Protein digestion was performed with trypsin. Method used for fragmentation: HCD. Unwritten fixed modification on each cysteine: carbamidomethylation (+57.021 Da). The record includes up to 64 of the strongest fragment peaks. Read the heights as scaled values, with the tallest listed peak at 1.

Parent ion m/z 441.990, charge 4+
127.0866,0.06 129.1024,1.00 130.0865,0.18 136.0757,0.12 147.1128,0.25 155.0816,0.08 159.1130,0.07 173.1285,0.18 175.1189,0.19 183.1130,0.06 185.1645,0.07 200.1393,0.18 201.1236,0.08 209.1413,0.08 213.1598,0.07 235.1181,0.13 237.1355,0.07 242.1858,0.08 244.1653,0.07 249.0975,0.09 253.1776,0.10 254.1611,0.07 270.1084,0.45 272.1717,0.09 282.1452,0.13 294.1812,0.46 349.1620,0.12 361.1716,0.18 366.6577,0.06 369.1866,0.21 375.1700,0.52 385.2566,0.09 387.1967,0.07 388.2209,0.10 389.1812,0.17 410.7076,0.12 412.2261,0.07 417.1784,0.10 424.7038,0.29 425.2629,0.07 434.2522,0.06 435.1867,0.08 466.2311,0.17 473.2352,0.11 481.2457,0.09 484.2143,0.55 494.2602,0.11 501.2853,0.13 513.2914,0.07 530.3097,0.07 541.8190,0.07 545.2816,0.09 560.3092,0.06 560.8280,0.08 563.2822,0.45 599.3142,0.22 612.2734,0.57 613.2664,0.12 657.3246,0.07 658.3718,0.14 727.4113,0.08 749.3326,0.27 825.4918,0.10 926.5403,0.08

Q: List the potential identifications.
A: RPDN(deam)QHVILKPGDFK (probable)

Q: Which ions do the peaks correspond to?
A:
* 127.09 = internal PG-CO
* 129.10 = y1-H2O
* 130.09 = y1-NH3
* 147.11 = y1
* 155.08 = internal PG
* 185.16 = internal VI-CO
* 213.16 = internal VI
* 237.14 = b2-NH3
* 242.19 = internal LK
* 254.16 = b2
* 270.11 = internal PGD
* 282.15 = y5++
* 294.18 = y2
* 366.66 = b6-NH3++
* 369.19 = b3
* 375.17 = b6++
* 417.18 = internal PGDF
* 424.70 = b7++
* 466.23 = y4
* 481.25 = b8++
* 484.21 = b4
* 563.28 = y5
* 612.27 = b5
* 749.33 = b6